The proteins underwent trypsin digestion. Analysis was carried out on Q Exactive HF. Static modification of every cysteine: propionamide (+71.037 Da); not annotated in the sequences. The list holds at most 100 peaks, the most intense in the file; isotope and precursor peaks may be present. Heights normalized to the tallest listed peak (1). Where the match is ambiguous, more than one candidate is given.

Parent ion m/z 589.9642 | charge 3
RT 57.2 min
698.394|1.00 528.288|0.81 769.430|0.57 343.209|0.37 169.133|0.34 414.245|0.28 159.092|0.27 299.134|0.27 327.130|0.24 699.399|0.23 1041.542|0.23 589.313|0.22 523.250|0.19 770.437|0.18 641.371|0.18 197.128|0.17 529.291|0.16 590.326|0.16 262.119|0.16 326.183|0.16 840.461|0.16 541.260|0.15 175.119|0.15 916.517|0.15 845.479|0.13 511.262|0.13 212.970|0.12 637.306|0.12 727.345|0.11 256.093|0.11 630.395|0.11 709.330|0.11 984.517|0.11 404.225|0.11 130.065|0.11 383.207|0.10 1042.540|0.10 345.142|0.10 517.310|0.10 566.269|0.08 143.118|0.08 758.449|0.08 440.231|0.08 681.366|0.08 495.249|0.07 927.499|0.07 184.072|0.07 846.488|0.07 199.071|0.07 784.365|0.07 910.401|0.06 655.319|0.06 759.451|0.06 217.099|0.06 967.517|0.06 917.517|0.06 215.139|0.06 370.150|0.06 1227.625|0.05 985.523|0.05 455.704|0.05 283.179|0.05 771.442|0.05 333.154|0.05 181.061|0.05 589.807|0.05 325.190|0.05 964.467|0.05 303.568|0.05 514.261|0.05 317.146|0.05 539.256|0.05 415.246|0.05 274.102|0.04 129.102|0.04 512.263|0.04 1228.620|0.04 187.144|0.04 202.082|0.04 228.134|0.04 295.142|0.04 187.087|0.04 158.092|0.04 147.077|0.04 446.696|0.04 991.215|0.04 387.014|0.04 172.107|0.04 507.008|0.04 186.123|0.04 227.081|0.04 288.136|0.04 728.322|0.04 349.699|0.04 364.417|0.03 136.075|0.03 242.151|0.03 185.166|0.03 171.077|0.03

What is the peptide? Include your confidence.
ESGAPVWGGSAAGLNAPAR
Certainty: 99%
Runners-up: n/a

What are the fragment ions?
y(1)-17 (158.092), imm. W (159.092), int PV-28 (169.133), y(3)^2 (172.107), y(1) (175.119), int GGS-18 (184.072), int PV (197.128), b(2)-18 (199.071), int GGS (202.082), int LN (228.134), int AGL (242.151), b(3)-18 (256.093), b(3) (274.102), a(4) (317.146), y(3)-17 (326.183), b(4)-18 (327.130), y(3) (343.209), b(4) (345.142), y(7)^2 (349.699), int PVW (383.207), y(4) (414.245), y(4) isotope (415.246), int PVWG (440.231), y(5)-17 (511.262), y(5)-17 isotope (512.263), b(6)-18 (523.250), y(5) (528.288), y(5) isotope (529.291), b(6) (541.260), y(6) (641.371), y(7)-17 (681.366), y(7) (698.394), y(7) isotope (699.399), b(7)-18 (709.330), b(7) (727.345), y(8) (769.430), y(8) isotope (770.437), y(8) 2nd isotope (771.442), b(8) (784.365), y(9) (840.461), b(10)-18 (910.401), y(10) (927.499), y(11) (984.517), y(11) isotope (985.523), y(12) (1041.542), y(12) isotope (1042.540), y(13) (1227.625), y(13) isotope (1228.620)

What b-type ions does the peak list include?
b3, b4, b6, b7 and b8.

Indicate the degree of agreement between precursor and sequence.
Since the calculated m/z is 589.9639, the error works out to +0.4 ppm.

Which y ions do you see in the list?
y1, y3, y4, y5, y6, y7, y8, y9, y10, y11, y12 and y13.

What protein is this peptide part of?
Protein amnionless (AMN, F1MQD9), residues 353 to 371.